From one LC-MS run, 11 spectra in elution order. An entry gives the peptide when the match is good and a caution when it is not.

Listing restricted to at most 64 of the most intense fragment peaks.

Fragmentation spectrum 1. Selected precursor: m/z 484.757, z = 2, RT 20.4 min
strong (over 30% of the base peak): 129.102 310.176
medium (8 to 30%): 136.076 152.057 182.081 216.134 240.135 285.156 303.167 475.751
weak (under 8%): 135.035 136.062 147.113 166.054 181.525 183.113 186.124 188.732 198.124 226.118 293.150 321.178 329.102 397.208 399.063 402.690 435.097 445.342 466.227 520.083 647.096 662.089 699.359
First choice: no peptide assigned
Observed mass: 967.499 Da

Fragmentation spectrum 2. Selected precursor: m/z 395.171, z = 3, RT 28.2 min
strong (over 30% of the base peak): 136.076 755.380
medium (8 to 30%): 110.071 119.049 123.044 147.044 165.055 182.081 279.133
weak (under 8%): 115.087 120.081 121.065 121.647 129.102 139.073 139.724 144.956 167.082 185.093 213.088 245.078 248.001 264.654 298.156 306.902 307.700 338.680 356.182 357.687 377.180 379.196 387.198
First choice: none found
Observed mass: 1182.491 Da

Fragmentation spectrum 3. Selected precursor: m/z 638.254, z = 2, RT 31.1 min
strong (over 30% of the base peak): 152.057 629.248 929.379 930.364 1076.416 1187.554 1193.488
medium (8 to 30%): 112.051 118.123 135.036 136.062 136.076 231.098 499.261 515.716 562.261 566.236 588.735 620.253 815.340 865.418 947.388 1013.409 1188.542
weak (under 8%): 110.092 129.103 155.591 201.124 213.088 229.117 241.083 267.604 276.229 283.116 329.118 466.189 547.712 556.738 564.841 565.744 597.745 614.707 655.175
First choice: none found
Observed mass: 1274.493 Da

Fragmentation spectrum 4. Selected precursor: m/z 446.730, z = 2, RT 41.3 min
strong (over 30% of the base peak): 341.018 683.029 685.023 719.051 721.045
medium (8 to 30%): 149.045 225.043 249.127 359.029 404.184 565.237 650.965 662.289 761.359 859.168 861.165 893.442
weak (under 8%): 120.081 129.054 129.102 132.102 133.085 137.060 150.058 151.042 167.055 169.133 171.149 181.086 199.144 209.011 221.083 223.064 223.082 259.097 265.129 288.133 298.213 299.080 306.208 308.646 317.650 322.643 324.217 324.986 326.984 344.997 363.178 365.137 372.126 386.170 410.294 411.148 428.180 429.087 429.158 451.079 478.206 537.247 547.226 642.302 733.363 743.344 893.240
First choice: GPHADSPVL (85%)
Modified residues: none | Observed mass: 891.445 Da
Identified fragments: y1 = 132.102, b7-H2O²⁺ = 322.643, b4 = 363.178, b5 = 478.206, b6-H2O = 547.226, b6 = 565.237, b7 = 662.289, a8 = 733.363, b8-H2O = 743.344, b8 = 761.359

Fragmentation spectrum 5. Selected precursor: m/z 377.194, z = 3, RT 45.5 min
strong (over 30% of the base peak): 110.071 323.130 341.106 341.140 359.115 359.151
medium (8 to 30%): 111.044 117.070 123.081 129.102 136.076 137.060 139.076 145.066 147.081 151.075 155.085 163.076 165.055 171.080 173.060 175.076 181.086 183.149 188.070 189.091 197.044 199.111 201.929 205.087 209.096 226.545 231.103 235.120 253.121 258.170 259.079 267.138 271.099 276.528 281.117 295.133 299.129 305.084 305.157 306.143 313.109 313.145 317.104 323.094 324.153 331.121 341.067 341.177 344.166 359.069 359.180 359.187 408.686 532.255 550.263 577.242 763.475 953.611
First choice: no confident match
Observed mass: 1128.560 Da

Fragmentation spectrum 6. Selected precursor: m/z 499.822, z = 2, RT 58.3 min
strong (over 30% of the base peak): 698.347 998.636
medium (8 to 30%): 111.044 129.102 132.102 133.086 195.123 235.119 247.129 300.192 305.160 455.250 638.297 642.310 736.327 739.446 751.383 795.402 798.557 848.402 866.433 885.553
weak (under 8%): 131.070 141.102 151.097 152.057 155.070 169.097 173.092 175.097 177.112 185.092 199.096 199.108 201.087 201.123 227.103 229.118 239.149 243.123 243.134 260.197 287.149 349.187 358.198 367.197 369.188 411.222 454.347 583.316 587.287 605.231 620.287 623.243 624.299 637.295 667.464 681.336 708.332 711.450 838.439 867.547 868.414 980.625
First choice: no peptide assigned
Observed mass: 997.629 Da
Some peaks fit a peptide that may have been co-isolated: RPDTLDPAL, charge 2, m/z 499.27; its peaks: y1 = 132.102, y3 = 300.192, b3 = 369.188, b5 = 583.316, b6 = 698.347, b7 = 795.402, b8 = 866.433

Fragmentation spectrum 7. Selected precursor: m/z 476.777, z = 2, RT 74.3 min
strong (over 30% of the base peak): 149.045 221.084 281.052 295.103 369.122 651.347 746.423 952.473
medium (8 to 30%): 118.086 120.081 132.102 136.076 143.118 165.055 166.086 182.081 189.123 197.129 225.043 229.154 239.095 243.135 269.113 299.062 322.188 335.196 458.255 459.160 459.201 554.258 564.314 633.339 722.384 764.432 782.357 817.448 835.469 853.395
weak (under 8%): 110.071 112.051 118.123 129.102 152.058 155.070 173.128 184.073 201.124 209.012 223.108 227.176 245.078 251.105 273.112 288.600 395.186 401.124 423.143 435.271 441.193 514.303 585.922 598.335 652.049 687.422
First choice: LAHLESLAV (95%)
Modified residues: none | Observed mass: 951.539 Da
Identified fragments: imm(H) = 110.071, y1 = 118.086, y2 = 189.123, b3 = 322.188, b4 = 435.271, b5 = 564.314, b6-H2O = 633.339, b6 = 651.347, b7-H2O = 746.423, b7 = 764.432, b8 = 835.469

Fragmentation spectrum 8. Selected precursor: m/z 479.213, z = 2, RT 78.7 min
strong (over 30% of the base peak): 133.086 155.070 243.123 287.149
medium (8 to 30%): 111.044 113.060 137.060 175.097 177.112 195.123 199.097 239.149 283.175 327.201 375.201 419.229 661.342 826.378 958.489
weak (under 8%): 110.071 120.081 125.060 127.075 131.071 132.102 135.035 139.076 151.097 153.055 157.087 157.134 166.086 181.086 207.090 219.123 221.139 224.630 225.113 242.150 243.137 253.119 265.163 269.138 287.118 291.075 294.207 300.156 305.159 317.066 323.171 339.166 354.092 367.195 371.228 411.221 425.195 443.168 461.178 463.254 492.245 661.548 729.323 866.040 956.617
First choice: unassigned
Observed mass: 956.411 Da

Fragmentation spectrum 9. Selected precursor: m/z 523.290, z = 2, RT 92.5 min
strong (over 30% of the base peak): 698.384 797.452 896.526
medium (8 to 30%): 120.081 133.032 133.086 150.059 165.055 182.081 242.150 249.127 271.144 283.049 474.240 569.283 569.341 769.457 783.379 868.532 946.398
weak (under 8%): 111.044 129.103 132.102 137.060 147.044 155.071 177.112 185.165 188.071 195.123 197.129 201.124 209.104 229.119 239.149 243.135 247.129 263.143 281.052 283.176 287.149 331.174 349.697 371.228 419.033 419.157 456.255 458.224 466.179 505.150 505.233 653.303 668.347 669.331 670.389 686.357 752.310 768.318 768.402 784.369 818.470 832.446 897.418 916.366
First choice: RADLIEVVM (90%)
Modified residues: none | Observed mass: 1044.565 Da
Identified fragments: y1 = 150.059, DL-CO internal = 201.124, DL internal = 229.119, IE internal = 243.135, y2 = 249.127, b6²⁺ = 349.697, b4 = 456.255, b5 = 569.341, a6 = 670.389, b6 = 698.384, a7 = 769.457, b7 = 797.452, a8 = 868.532, b8 = 896.526

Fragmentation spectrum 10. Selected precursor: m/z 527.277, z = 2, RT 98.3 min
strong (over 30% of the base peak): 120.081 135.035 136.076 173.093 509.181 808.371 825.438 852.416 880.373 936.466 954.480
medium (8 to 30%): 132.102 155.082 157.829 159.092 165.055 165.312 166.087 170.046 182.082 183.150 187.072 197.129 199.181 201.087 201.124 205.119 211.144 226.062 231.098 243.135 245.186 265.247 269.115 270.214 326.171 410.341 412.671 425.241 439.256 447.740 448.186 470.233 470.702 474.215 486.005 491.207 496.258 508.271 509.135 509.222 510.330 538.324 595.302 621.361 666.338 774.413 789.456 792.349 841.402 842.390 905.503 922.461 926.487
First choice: none found
Observed mass: 1052.539 Da

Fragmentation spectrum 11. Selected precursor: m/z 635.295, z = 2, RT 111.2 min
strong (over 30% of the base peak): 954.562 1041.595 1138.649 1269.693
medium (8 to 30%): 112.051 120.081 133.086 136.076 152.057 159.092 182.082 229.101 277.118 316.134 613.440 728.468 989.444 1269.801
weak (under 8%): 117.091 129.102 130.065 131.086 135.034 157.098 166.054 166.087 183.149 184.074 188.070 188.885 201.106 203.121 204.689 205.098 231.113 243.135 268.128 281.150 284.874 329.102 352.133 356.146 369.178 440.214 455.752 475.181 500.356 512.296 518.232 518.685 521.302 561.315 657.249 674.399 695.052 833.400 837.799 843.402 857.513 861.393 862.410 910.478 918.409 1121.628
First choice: MVDESGLWAVY (55%)
Observed mass: 1268.575 Da
Identified fragments: imm(Y) = 136.076, imm(W) = 159.092, y1 = 182.082, a2 = 203.121, b2 = 231.113, y2 = 281.150, b4 = 475.181, b8 = 918.409, b9 = 989.444
Apparently also in the isolation window: MPSPEDLRLVL, charge 2, m/z 635.35; its peaks: b2 = 229.101, b3 = 316.134, y4 = 500.356, y5 = 613.440, y6 = 728.468, y7 = 857.513, y8 = 954.562, y9 = 1041.595, y10 = 1138.649

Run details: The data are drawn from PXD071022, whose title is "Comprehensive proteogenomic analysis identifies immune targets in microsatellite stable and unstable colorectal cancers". This sample is of Homo sapiens origin. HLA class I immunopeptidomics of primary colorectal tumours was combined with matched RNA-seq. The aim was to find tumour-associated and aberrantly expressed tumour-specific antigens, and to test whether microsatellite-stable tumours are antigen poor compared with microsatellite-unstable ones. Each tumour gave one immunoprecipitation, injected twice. The peptides under study were measured in the absence of a protease digestion step. MS instrument: Orbitrap Ascend.